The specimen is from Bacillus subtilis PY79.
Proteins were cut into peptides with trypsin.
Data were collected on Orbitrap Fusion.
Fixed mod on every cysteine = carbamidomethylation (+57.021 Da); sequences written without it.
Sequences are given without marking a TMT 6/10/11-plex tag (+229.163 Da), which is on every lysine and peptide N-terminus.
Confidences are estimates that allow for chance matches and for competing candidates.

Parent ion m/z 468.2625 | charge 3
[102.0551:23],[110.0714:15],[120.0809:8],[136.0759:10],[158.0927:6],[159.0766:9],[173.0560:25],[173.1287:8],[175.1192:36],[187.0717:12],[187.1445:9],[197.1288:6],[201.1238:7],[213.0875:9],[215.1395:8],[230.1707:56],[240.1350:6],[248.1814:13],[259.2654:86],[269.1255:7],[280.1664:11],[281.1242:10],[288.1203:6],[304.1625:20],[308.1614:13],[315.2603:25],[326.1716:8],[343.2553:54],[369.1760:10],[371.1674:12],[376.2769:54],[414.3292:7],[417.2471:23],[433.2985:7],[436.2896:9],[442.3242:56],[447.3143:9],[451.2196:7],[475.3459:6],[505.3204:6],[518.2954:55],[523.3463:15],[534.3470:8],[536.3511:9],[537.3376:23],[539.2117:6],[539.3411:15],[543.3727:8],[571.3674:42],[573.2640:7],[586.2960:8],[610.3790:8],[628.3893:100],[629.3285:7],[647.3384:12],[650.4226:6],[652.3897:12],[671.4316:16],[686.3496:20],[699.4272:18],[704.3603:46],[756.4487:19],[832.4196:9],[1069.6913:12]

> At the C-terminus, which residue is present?
The residue is arginine (R).

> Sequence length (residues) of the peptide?
A total of 11 residues.

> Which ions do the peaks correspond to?
imm. E: 102.0551
y1-NH3: 158.0927
int EG-CO: 159.0766
y1: 175.1192
int EG: 187.0717
int TL-CO: 187.1445
int TL-H2O: 197.1288
int TL: 215.1395
cleaved tag: 230.1707
int GET: 288.1203
y2: 304.1625
a1: 315.2603
b1: 343.2553
a2: 414.3292
y3: 417.2471
b2: 442.3242
y4: 518.2954
a3: 543.3727
b3: 571.3674
b4-H2O: 610.3790
b4: 628.3893
y5-H2O: 629.3285
y5: 647.3384
a5: 671.4316
y6-H2O: 686.3496
b5: 699.4272
y6: 704.3603
b6: 756.4487
y8: 832.4196

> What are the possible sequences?
IVEGAGETLER - 99%

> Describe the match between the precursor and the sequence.
With a calculated m/z of 468.2628, the error comes to -0.7 ppm.

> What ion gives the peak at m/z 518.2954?
m/z 518.2954 is assigned as y4, that is, the last 4 residues (TLER), charge 1+.

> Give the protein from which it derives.
Leucine--tRNA ligase (leuS, P36430), residues 645 to 655.